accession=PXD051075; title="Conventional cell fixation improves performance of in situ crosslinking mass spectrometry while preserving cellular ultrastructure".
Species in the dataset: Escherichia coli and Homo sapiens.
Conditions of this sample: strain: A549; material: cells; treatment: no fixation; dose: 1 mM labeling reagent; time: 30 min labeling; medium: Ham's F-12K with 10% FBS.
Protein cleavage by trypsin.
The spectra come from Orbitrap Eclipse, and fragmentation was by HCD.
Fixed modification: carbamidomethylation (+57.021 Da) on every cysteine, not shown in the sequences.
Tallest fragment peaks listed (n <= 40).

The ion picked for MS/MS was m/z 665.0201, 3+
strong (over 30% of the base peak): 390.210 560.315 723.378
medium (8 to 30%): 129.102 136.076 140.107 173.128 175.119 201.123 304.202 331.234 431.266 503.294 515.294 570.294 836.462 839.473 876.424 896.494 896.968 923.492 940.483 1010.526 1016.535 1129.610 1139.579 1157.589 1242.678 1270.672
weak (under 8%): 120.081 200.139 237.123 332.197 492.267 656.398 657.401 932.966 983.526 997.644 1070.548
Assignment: LSSARPGGLGSSSLYGLGASR [99%]
Molecular formula: C84H141N27O29; Monoisotopic mass: 1992.0389 Da; Precursor mass error: -0.2 ppm; Explained intensity: 77%; Bond coverage: 13 of 20; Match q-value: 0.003; Protein match: Keratin, type II cytoskeletal 7 (KRT7, P08729); Location: 26-46; Organism: Homo sapiens; Stretches of unproven order: S3-R5, P6-L9, G18-S20
Peak identities: y(7) at 723.378, y(6) at 560.315, y(4) at 390.210, y(19)(2+) at 896.968, y(20)(2+) at 940.483, immonium Y at 136.076, y(8) at 836.462, y(9) at 923.492, y(5) at 503.294, b(13)-H2O at 1139.579, b(13) at 1157.589, b(14) at 1270.672, a(2) at 173.128, b(2) at 201.123, b(5) at 515.294, b(13)-H2O(2+) at 570.294, b(10) at 896.494, y(1) at 175.119, y(10) at 1010.526, b(9) at 839.473, a(14) at 1242.678, b(11) at 983.526, b(11)(2+) at 492.267